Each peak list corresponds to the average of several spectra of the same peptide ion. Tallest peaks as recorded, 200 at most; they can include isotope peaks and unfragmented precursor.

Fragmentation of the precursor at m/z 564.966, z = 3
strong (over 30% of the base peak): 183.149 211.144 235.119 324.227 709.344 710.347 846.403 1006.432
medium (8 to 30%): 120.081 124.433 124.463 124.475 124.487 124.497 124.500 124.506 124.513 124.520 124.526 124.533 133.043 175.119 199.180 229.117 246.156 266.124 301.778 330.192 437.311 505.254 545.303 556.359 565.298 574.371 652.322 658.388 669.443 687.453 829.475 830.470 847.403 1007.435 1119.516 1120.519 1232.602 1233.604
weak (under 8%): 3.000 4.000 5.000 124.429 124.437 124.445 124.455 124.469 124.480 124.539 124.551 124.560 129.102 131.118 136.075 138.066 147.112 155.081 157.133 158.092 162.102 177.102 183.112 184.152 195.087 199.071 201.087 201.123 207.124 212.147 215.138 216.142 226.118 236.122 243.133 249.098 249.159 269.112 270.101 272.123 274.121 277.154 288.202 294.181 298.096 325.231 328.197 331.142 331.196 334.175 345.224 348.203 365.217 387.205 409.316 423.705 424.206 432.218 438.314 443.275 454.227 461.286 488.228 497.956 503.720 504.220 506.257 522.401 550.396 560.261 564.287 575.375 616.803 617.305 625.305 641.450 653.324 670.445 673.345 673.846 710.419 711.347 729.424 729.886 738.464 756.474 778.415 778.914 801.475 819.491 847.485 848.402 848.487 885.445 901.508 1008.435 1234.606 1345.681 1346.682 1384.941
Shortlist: {"HPLILLC(+57.02)HGFC(+57.02)GIR": 0.99}
Molecular formula: C76H121N23O17S2
Theoretical neutral mass: 1691.8752 Da
Share of listed intensity explained: 67%
Cleavages seen: 13 of 13
Peak labels: 120.081 = Imm-F | 133.043 = Imm-C(cam) | 158.092 = y1-17 | 175.119 = y1 | 183.149 = int. PL-28 | 184.152 = int. PL-28 13C | 195.087 = int. HG | 207.124 = a2 | 211.144 = int. PL | 212.147 = int. PL 13C | 235.119 = b2 | 236.122 = b2 13C | 270.101 = int. C(+57.02)H-28 | 274.121 = int. LC(+57.02) | 288.202 = y2 | 298.096 = int. C(+57.02)H | 324.227 = int. PLI | 325.231 = int. PLI 13C | 328.197 = y3-17 | 330.192 = b3-18 | 331.142 = int. C(+57.02)GI | 331.196 = b3-18 13C | 345.224 = y3 | 348.203 = b3 | 387.205 = int. LLC(+57.02) | 423.705 = y7^2 | 424.206 = y7^2 13C | 437.311 = int. PLIL | 438.314 = int. PLIL 13C | 443.275 = b4-18 | 461.286 = b4 | 488.228 = y4-17 | 503.720 = y8^2 | 504.220 = y8^2 13C | 505.254 = y4 | 506.257 = y4 13C | 550.396 = int. PLILL | 556.359 = b5-18 | 560.261 = y9^2 | 574.371 = b5 | 575.375 = b5 13C | 616.803 = y10^2 | 617.305 = y10^2 13C | 652.322 = y5 | 653.324 = y5 13C | 669.443 = b6-18 | 670.445 = b6-18 13C | 673.345 = y11^2 | 673.846 = y11^2 13C | 687.453 = b6 | 709.344 = y6 | 710.347 = y6 13C | 710.419 = int. PLILLC(+57.02) | 711.347 = y6 13C2 | 729.886 = y12^2 | 778.415 = y13^2 | 778.914 = y13^2 13C | 819.491 = a7 | 829.475 = b7-18 | 830.470 = b7-18 13C | 846.403 = y7 | 847.403 = y7 13C | 847.485 = b7 | 848.402 = y7 13C2 | 848.487 = b7 13C | 1006.432 = y8 | 1007.435 = y8 13C | 1008.435 = y8 13C2 | 1119.516 = y9 | 1120.519 = y9 13C | 1232.602 = y10 | 1233.604 = y10 13C | 1234.606 = y10 13C2 | 1345.681 = y11 | 1346.682 = y11 13C

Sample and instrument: The specimen is from Escherichia coli. Fragmentation mode: HCD.